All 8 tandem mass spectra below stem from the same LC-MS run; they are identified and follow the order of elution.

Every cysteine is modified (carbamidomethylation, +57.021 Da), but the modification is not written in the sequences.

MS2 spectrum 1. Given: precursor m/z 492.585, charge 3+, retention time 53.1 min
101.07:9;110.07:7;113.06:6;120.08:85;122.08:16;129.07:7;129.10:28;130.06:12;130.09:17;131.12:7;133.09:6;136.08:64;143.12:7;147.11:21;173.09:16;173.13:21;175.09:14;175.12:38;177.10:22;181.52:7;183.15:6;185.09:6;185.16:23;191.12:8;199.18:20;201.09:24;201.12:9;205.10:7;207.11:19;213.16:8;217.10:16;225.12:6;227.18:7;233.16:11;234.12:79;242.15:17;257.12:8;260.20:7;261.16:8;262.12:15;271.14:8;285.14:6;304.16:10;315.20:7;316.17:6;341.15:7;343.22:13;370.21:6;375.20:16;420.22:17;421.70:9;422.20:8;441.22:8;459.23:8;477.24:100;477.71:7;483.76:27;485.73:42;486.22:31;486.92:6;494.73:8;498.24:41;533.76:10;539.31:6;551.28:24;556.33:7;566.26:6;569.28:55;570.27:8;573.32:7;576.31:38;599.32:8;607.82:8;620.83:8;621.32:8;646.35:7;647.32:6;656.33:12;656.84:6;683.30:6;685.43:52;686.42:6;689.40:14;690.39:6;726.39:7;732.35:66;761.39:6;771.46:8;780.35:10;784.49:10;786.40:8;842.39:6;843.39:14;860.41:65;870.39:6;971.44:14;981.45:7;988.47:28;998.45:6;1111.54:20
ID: NFLLQQYAGHER [0.99]
Interpreted peaks:
- 101.07: immonium Q
- 110.07: immonium H
- 120.08: immonium F
- 129.07: internal AG
- 136.08: immonium Y
- 175.12: y1
- 199.18: internal LL-CO
- 227.18: internal LL
- 233.16: internal FL-CO
- 234.12: a2
- 242.15: internal LQ
- 257.12: internal QQ
- 261.16: internal FL
- 262.12: b2
- 285.14: y5++
- 304.16: y2
- 370.21: internal LQQ
- 375.20: b3
- 421.70: y7-H2O++
- 422.20: y7-NH3++
- 441.22: y3
- 485.73: y8-H2O++
- 486.22: y8-NH3++
- 494.73: y8++
- 498.24: y4
- 551.28: y9++
- 569.28: y5
- 599.32: b5-NH3
- 607.82: y10++
- 726.39: b6-H2O
- 732.35: y6
- 842.39: y7-H2O
- 843.39: y7-NH3
- 860.41: y7
- 971.44: y8-NH3
- 988.47: y8

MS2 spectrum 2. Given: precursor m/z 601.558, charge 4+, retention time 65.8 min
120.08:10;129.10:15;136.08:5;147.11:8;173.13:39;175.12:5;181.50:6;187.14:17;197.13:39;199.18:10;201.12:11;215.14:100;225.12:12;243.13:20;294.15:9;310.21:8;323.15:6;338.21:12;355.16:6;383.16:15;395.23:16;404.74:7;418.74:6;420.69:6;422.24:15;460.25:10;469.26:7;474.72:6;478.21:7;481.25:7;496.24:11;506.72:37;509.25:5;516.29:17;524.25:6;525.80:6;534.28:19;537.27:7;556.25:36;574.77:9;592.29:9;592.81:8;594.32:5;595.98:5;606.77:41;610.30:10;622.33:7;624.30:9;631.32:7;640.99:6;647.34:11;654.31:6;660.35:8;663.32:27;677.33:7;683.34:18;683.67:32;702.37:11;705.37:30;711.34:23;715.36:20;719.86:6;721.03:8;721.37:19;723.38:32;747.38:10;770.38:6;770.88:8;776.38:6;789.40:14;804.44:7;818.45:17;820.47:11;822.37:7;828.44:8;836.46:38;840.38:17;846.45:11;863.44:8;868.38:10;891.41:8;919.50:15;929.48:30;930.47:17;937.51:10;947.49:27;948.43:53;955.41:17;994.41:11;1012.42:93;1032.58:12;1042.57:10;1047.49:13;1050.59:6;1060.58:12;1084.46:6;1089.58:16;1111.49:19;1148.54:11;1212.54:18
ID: ELLGAGHSVTILTVGDESSDKM(ox)K [0.99]
Interpreted peaks:
- 129.10: y1-H2O
- 147.11: y1
- 173.13: internal VT-CO
- 201.12: internal VT
- 215.14: a2
- 225.12: b2-H2O
- 243.13: b2
- 294.15: y2
- 323.15: internal GAGH
- 338.21: b3-H2O
- 395.23: b4-H2O
- 420.69: y7++
- 422.24: y3
- 474.72: y9-CH4SO++
- 478.21: y8++
- 506.72: y9++
- 524.25: y10-CH4SO++
- 537.27: y4
- 556.25: y10++
- 574.77: y11-CH4SO++
- 606.77: y11++
- 624.30: y5
- 631.32: y12-CH4SO++
- 647.34: y6-CH4SO
- 654.31: y12-H2O++
- 660.35: b7-H2O
- 663.32: y12++
- 683.34: y20+++
- 683.67: y20+++ M+1
- 711.34: y6
- 719.86: y13++
- 721.03: y21+++
- 721.37: y21+++ M+1
- 747.38: b8-H2O
- 770.38: y14++
- 770.88: y14++ M+1
- 776.38: y7-CH4SO
- 822.37: y7-H2O
- 840.38: y7
- 846.45: b9-H2O
- 863.44: y16++
- 891.41: y8-CH4SO
- 947.49: b10-H2O
- 955.41: y8
- 994.41: y9-H2O
- 1012.42: y9
- 1047.49: y10-CH4SO
- 1060.58: b11-H2O
- 1111.49: y10
- 1148.54: y11-CH4SO
- 1212.54: y11

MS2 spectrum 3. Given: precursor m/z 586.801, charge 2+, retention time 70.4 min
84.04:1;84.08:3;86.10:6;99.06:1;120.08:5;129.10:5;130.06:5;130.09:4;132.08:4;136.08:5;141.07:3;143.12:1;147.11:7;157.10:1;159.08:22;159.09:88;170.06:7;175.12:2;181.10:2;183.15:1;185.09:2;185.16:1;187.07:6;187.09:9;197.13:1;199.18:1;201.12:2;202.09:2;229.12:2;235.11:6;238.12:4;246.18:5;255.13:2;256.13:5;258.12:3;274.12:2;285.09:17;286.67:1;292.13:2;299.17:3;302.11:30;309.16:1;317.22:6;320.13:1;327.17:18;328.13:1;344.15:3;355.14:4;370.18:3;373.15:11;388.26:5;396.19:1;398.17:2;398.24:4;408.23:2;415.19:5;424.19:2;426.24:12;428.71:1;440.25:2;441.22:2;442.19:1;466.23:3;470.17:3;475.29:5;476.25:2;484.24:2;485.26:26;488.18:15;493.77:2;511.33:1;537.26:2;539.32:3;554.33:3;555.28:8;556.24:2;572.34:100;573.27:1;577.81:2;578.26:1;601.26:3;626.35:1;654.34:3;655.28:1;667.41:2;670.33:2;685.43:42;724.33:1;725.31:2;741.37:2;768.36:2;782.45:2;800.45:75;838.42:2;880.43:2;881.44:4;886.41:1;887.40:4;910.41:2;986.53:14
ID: DAWDLPSAAVK [0.99]
Interpreted peaks:
- 84.08: immonium K-NH3
- 86.10: immonium L/I
- 129.10: y1-H2O
- 130.09: y1-NH3
- 147.11: y1
- 157.10: internal PS-CO
- 159.08: a2
- 159.09: immonium W
- 185.09: internal PS
- 187.07: b2
- 201.12: internal DL-CO
- 229.12: internal DL
- 238.12: internal PSA-H2O
- 246.18: y2
- 256.13: internal PSA
- 258.12: internal AW
- 274.12: internal WD-CO
- 286.67: y6++
- 302.11: internal WD
- 317.22: y3
- 327.17: internal PSAA
- 355.14: b3-H2O
- 373.15: b3
- 388.26: y4
- 426.24: internal PSAAV
- 470.17: b4-H2O
- 475.29: y5
- 485.26: y9-NH3++
- 488.18: b4
- 493.77: y9++
- 554.33: y6-H2O
- 572.34: y6
- 573.27: a5
- 601.26: b5
- 667.41: y7-H2O
- 685.43: y7
- 782.45: y8-H2O
- 800.45: y8
- 986.53: y9

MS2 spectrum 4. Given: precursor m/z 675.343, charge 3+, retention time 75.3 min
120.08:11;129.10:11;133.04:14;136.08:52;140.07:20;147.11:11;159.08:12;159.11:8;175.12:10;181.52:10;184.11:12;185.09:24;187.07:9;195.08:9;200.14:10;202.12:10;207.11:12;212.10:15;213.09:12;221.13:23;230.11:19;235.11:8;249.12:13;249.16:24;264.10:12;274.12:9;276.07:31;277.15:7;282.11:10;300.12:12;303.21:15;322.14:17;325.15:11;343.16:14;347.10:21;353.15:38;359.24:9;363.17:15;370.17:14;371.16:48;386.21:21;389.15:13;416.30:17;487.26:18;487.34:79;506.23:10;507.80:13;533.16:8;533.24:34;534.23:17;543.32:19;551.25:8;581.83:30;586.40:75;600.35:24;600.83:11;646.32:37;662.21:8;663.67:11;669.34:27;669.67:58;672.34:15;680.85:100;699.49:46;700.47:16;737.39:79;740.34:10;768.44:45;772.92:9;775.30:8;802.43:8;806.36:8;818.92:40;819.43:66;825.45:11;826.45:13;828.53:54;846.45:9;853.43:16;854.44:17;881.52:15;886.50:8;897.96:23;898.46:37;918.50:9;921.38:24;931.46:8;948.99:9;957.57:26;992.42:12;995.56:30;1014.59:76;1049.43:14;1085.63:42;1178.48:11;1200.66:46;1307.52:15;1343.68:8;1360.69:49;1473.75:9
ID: QTSAYICDAGEELVALRK [0.99]
Interpreted peaks:
- 129.10: y1-H2O
- 133.04: immonium C(cam)
- 136.08: immonium Y
- 147.11: y1
- 159.08: internal SA
- 187.07: internal DA
- 200.14: y3-NH3++
- 202.12: a2
- 207.11: internal AY-CO
- 212.10: b2-H2O
- 213.09: b2-NH3
- 230.11: b2
- 235.11: internal AY
- 249.16: internal YI-CO
- 274.12: internal IC
- 276.07: internal CD
- 277.15: internal YI
- 300.12: b3-NH3
- 303.21: y2
- 322.14: internal SAY
- 347.10: internal CDA
- 370.17: b4-H2O
- 371.16: b4-NH3
- 389.15: internal ICD
- 416.30: y3
- 487.34: y4
- 507.80: y9++
- 533.24: b5-H2O
- 543.32: y10++
- 551.25: b5
- 586.40: y5
- 600.83: y11++
- 646.32: b6-H2O
- 669.34: parent-H2O+++
- 669.67: parent-NH3+++
- 672.34: y12-NH3++
- 680.85: y12++
- 699.49: y6
- 737.39: y13++
- 806.36: b7-H2O
- 818.92: y14++
- 819.43: y14++ M+1
- 828.53: y7
- 854.44: y15++
- 897.96: y16++
- 898.46: y16++ M+1
- 921.38: b8-H2O
- 957.57: y8
- 992.42: b9-H2O
- 1014.59: y9
- 1049.43: b10-H2O
- 1085.63: y10
- 1178.48: b11-H2O
- 1200.66: y11
- 1307.52: b12-H2O
- 1343.68: y12-NH3
- 1360.69: y12

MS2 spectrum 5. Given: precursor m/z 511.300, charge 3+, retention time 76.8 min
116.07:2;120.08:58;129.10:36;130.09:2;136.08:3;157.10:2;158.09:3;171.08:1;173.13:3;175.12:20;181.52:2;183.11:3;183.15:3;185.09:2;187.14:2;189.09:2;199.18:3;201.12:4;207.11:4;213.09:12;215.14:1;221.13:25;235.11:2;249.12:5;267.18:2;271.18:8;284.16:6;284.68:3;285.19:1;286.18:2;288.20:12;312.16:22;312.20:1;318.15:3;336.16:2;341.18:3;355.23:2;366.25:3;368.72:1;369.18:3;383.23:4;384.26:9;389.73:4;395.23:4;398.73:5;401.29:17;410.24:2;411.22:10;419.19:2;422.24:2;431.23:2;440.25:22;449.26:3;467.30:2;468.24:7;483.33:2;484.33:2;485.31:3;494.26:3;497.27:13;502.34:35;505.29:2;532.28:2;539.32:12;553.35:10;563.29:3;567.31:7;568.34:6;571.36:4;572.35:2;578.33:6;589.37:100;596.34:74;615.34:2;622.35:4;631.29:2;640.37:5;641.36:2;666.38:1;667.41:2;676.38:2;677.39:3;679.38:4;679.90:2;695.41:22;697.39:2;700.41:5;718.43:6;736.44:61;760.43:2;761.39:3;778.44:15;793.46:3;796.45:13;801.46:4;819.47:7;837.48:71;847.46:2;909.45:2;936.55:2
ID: GVKPDVVTFSTLIR [0.99]
Interpreted peaks:
- 120.08: immonium F
- 129.10: a2
- 157.10: b2
- 158.09: y1-NH3
- 171.08: internal ST-H2O
- 173.13: internal VT-CO
- 175.12: y1
- 183.11: b4-NH3++
- 185.09: internal PD-CO
- 187.14: internal TL-CO
- 189.09: internal ST
- 201.12: internal VT
- 207.11: internal FS-CO
- 213.09: internal PD
- 215.14: internal TL
- 221.13: internal TF-CO
- 235.11: internal FS
- 249.12: internal TF
- 267.18: b3-H2O
- 271.18: y2-NH3
- 285.19: b3
- 286.18: y5-H2O++
- 288.20: y2
- 312.16: internal PDV
- 318.15: internal TFS-H2O
- 336.16: internal TFS
- 341.18: internal KPD
- 368.72: y6++
- 384.26: y3-NH3
- 389.73: b8-H2O++
- 398.73: b8++
- 401.29: y3
- 410.24: y7-H2O++
- 411.22: internal PDVV
- 440.25: internal VKPD
- 484.33: y4-H2O
- 485.31: y4-NH3
- 497.27: b5
- 502.34: y4
- 505.29: parent-H2O+++
- 567.31: y10-NH3++
- 571.36: y5-H2O
- 578.33: b6-H2O
- 589.37: y5
- 596.34: b6
- 615.34: y11-H2O++
- 677.39: b7-H2O
- 679.38: b13++
- 695.41: b7
- 718.43: y6-H2O
- 736.44: y6
- 778.44: b8-H2O
- 796.45: b8
- 819.47: y7-H2O
- 837.48: y7
- 936.55: y8

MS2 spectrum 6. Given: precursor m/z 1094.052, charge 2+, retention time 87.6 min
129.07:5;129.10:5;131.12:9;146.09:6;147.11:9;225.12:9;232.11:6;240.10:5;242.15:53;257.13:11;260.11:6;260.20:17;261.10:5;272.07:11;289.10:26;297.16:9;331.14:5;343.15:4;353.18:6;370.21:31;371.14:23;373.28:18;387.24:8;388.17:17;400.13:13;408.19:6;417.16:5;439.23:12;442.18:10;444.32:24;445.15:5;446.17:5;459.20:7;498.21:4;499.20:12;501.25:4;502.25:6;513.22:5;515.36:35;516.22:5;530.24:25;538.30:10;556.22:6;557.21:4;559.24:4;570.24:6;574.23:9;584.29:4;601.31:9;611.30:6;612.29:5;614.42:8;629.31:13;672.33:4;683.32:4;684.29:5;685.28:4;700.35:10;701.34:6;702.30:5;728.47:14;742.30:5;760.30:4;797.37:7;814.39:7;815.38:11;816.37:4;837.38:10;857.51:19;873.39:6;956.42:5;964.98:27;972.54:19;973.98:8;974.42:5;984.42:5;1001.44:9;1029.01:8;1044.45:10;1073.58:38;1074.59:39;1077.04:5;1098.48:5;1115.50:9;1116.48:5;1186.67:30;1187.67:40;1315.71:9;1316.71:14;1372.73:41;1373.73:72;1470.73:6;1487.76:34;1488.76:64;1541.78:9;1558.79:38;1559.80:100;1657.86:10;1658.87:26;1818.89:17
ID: LQQCVADGELTDENVAALLK [0.99]
Interpreted peaks:
- 129.10: y1-H2O
- 147.11: y1
- 225.12: b2-NH3
- 232.11: internal CV-CO
- 242.15: b2
- 257.13: internal QQ
- 260.11: internal CV
- 260.20: y2
- 261.10: internal QC-CO
- 289.10: internal QC
- 331.14: internal CVA
- 353.18: b3-NH3
- 370.21: b3
- 373.28: y3
- 388.17: internal QCV
- 417.16: internal QQC
- 444.32: y4
- 446.17: internal CVAD
- 459.20: internal QCVA
- 502.25: a4
- 513.22: b4-NH3
- 515.36: y5
- 516.22: internal QQCV
- 530.24: b4
- 601.31: a5
- 611.30: b5-H2O
- 612.29: b5-NH3
- 614.42: y6
- 629.31: b5
- 683.32: b6-NH3
- 700.35: b6
- 728.47: y7
- 797.37: b7-H2O
- 815.38: b7
- 857.51: y8
- 964.98: y18-NH3++
- 972.54: y9
- 1001.44: b9
- 1029.01: y19-NH3++
- 1073.58: y10
- 1074.59: y10 M+1
- 1186.67: y11
- 1187.67: y11 M+1
- 1315.71: y12
- 1372.73: y13
- 1470.73: y14-NH3
- 1487.76: y14
- 1541.78: y15-NH3
- 1558.79: y15
- 1657.86: y16

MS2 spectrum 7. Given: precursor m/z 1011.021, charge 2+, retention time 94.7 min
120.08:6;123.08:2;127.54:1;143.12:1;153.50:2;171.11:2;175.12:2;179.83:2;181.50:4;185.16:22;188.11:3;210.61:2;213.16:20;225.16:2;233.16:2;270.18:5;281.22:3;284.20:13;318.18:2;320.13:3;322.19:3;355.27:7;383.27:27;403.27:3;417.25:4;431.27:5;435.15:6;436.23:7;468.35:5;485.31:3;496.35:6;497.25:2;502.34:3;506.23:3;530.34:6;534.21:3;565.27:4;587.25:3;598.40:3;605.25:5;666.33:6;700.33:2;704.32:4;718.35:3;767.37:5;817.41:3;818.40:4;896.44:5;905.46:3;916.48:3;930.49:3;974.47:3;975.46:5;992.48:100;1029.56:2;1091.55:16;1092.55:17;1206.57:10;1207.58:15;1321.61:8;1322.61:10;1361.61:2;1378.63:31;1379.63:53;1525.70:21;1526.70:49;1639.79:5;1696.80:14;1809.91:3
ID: IVIGLFGDDVPQTTENFR [0.98]
Interpreted peaks:
- 120.08: immonium F
- 143.12: internal IG-CO
- 171.11: internal IG
- 175.12: y1
- 185.16: a2
- 213.16: b2
- 270.18: internal VIG
- 284.20: internal IGL
- 318.18: internal GLF
- 320.13: internal FGD
- 322.19: y2
- 355.27: a4
- 383.27: b4
- 431.27: internal IGLF
- 435.15: internal FGDD
- 436.23: y3
- 468.35: a5
- 496.35: b5
- 565.27: y4
- 666.33: y5
- 767.37: y6
- 896.44: y16-NH3++
- 930.49: b9
- 974.47: y8-H2O
- 975.46: y8-NH3
- 992.48: y8
- 1029.56: b10
- 1091.55: y9
- 1092.55: y9 M+1
- 1206.57: y10
- 1321.61: y11
- 1322.61: y11 M+1
- 1361.61: y12-NH3
- 1378.63: y12
- 1525.70: y13

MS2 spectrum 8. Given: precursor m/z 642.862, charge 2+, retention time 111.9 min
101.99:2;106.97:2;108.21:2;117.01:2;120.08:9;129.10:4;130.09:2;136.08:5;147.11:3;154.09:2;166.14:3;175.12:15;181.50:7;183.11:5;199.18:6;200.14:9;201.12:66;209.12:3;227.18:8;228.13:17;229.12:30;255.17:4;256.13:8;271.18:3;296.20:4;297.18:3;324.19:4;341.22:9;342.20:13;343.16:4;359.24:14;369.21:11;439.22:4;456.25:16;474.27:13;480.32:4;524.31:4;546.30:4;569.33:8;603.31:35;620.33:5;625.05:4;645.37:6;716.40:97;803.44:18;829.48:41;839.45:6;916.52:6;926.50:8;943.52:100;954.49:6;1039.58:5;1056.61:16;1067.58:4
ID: DLINILEDAIR [0.99]
Interpreted peaks:
- 175.12: y1
- 199.18: internal LI-CO
- 200.14: internal IN-CO
- 201.12: a2
- 227.18: internal LI
- 228.13: internal IN
- 229.12: b2
- 271.18: y2-NH3
- 324.19: b3-H2O
- 341.22: internal LIN
- 342.20: b3
- 359.24: y3
- 439.22: b4-NH3
- 456.25: b4
- 474.27: y4
- 569.33: b5
- 603.31: y5
- 716.40: y6
- 829.48: y7
- 926.50: y8-NH3
- 943.52: y8
- 1039.58: y9-NH3
- 1056.61: y9

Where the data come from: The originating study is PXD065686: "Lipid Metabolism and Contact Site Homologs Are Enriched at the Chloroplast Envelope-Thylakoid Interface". Organism of origin: Lathyrus oleraceus. The sample: material: chloroplast membrane fraction; extract: sucrose gradient membrane fraction, in-gel tryptic digest. The enzyme used for digestion was trypsin. The measurements were made on Orbitrap Eclipse.